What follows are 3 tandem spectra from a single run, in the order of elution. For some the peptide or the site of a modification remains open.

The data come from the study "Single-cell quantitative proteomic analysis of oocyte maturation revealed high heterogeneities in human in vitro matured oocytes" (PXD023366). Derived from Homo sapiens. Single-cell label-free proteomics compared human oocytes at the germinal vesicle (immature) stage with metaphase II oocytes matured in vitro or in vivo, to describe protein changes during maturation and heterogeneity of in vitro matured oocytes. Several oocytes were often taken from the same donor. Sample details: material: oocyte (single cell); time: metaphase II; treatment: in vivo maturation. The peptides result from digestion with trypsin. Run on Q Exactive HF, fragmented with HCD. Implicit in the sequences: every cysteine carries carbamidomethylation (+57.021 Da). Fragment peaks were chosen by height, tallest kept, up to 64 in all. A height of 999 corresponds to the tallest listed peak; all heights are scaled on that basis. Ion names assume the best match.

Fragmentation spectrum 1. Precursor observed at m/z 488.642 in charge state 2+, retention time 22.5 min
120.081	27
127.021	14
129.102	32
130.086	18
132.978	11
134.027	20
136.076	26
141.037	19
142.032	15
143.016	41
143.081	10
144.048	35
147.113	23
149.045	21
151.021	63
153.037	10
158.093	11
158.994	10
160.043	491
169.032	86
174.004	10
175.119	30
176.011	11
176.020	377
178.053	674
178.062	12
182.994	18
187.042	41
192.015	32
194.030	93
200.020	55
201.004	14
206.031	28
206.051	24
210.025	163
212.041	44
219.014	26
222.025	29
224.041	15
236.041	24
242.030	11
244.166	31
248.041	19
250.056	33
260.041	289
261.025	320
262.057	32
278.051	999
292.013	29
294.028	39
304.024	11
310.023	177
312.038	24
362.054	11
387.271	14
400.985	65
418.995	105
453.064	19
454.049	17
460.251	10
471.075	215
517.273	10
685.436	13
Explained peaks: none made
Potential peptides: unidentified

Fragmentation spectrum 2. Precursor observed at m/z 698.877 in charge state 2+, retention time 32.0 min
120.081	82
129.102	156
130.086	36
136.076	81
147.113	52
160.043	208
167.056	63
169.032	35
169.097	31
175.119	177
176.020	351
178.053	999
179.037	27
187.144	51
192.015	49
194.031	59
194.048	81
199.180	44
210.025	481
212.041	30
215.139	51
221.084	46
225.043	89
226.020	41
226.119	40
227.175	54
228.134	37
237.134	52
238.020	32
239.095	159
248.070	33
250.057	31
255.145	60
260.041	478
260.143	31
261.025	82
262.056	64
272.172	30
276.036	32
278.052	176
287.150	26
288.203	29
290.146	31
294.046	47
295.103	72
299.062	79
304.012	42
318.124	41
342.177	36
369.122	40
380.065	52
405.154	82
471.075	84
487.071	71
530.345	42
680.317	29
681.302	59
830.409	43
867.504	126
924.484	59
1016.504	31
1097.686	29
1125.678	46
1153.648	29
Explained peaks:
ion	m/z
y1	175.12
y8	1016.50
Potential peptides:
* VPALLENQVEER (20%)
* SPREGRPNQSLR (15%)

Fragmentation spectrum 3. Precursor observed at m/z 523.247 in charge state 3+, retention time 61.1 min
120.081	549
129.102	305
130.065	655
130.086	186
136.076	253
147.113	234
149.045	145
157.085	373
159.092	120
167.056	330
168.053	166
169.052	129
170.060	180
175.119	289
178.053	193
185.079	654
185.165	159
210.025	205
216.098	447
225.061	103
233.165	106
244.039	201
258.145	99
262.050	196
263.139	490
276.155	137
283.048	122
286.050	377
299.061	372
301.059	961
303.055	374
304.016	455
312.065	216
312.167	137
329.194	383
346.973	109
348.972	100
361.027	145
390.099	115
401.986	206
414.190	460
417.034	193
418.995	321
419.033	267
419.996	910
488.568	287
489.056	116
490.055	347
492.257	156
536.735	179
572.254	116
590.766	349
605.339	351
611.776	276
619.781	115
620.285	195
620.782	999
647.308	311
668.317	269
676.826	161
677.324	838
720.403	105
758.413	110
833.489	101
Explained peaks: none made
Potential peptides: unidentified